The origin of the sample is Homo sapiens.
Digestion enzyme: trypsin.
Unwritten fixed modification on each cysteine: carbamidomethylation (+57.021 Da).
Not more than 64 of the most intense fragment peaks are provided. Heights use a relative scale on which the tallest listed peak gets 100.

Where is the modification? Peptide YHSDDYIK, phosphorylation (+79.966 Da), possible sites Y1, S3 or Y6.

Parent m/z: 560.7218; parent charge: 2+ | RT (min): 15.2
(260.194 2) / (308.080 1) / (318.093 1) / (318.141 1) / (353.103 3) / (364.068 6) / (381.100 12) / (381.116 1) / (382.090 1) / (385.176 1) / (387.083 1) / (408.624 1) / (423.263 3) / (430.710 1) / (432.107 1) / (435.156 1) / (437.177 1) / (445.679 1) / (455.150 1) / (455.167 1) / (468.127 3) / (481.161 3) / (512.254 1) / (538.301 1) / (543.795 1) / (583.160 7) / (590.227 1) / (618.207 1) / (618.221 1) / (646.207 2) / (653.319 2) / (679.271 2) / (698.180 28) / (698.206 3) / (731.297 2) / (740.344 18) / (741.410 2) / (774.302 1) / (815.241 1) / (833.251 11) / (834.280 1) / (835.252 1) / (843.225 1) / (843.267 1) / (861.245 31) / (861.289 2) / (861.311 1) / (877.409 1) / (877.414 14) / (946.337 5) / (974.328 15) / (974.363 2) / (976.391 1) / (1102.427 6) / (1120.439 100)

b2 at 381.100, y6 at 740.344 and y7 at 877.409 will fit Y1 but will not fit S3. For b2 at 381.100, b5 at 698.180 and y6 at 740.344, Y1 gives a match and placement on Y6 gives none. Site assignment: Y1 (Y[Phospho]HSDDYIK).

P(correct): 99%
Marked peaks: precursor at 1120.439, b6 at 861.245, b5 at 698.180, y6 at 740.344, b7 at 974.328, b2 at 381.100, a6 at 833.251, b4 at 583.160, a7 at 946.337, y3 at 423.263, b3 at 468.127, a2 at 353.103, y5 at 653.319, y2 at 260.194, int(HSDD) at 455.150, b6-H2O at 843.225, y7 at 877.409, int(SDD) at 318.093